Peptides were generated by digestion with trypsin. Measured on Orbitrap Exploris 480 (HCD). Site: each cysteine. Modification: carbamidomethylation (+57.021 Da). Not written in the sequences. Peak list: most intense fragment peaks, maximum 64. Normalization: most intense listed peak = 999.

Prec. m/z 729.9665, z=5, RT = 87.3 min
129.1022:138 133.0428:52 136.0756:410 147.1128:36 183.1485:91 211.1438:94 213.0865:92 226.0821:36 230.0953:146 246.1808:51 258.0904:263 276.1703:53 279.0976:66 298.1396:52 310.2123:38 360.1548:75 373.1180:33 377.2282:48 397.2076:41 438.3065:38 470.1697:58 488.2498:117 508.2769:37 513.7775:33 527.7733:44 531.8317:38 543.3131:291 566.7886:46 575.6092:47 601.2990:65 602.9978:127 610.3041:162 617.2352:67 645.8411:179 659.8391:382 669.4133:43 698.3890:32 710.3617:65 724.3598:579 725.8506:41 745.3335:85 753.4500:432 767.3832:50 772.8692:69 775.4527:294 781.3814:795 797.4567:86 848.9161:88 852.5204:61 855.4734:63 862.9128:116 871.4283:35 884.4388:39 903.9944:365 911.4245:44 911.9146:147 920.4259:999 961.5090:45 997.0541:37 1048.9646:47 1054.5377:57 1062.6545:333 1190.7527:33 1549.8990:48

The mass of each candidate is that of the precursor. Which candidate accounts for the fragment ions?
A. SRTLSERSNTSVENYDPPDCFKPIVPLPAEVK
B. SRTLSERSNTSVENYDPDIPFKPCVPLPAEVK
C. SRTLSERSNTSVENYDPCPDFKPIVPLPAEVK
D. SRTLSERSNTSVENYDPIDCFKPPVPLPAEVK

C. b and y ions matched in the spectrum: 22 for A, 18 for B, 25 for C and 18 for D.

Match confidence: probable, 90%
Peak assignments:
| m/z | ion |
|---|---|
| 129.1022 | y1-H2O |
| 133.0428 | imm(C(cam)) |
| 136.0756 | imm(Y) |
| 147.1128 | y1 |
| 183.1485 | internal PI-CO |
| 211.1438 | internal PI |
| 213.0865 | internal DP |
| 230.0953 | internal PC-CO |
| 246.1808 | y2 |
| 258.0904 | internal PC |
| 276.1703 | internal FK |
| 279.0976 | internal YD |
| 298.1396 | internal PAE |
| 310.2123 | internal PIV |
| 360.1548 | internal PDF |
| 373.1180 | internal DPC |
| 377.2282 | y7 2+ |
| 397.2076 | internal PAEV |
| 438.3065 | internal KPIV |
| 470.1697 | internal DPCP |
| 488.2498 | internal PDFK |
| 508.2769 | internal PLPAE |
| 531.8317 | y10 2+ |
| 543.3131 | y5 |
| 566.7886 | b10 2+ |
| 575.6092 | b15 3+ |
| 601.2990 | b11-H2O 2+ |
| 602.9978 | y16 3+ |
| 610.3041 | b11 2+ |
| 617.2352 | internal PCPDF |
| 659.8391 | b12 2+ |
| 669.4133 | y12 2+ |
| 698.3890 | internal PDFKPI |
| 724.3598 | b13 2+ |
| 745.3335 | internal PCPDFK |
| 753.4500 | y7 |
| 772.8692 | b14-NH3 2+ |
| 775.4527 | y14 2+ |
| 781.3814 | b14 2+ |
| 852.5204 | y8 |
| 855.4734 | y15 2+ |
| 862.9128 | b15 2+ |
| 903.9944 | y16 2+ |
| 911.4245 | b16-H2O 2+ |
| 911.9146 | b16-NH3 2+ |
| 920.4259 | b16 2+ |
| 961.5090 | y17 2+ |
| 1048.9646 | b18 2+ |
| 1062.6545 | y10 |
| 1190.7527 | y11 |
| 1549.8990 | y14 |